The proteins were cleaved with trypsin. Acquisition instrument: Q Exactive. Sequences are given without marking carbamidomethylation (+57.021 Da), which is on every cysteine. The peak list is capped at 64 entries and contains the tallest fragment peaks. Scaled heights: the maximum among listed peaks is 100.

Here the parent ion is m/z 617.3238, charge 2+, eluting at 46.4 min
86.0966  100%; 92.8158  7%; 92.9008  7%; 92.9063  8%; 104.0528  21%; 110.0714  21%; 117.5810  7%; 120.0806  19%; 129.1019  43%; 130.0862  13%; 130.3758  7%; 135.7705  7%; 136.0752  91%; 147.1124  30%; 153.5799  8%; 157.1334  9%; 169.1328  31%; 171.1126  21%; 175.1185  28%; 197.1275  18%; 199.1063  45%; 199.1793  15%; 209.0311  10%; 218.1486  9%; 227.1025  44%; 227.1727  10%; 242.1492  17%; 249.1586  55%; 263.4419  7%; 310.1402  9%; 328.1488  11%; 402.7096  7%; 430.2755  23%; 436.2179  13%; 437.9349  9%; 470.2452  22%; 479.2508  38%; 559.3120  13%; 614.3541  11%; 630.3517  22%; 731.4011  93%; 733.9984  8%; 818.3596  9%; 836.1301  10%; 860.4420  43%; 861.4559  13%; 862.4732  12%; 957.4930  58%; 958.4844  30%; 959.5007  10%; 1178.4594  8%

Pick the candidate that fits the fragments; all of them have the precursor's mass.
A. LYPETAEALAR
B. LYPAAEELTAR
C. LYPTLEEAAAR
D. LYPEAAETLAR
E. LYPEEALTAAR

The answer is LYPETAEALAR, option A. Series b and y, matched ions: 8 for A, 4 for B, 4 for C, 5 for D and 5 for E.

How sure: 0.99
Interpreted peaks:
mz,ion
86.10,imm. L/I
136.08,imm. Y
175.12,y1
199.11,internal PE-CO
227.10,internal PE
249.16,a2
310.14,internal PET-H2O
328.15,internal PET
430.28,y4
470.25,y9-H2O++
479.25,y9++
559.31,y5
630.35,y6
731.40,y7
860.44,y8
957.49,y9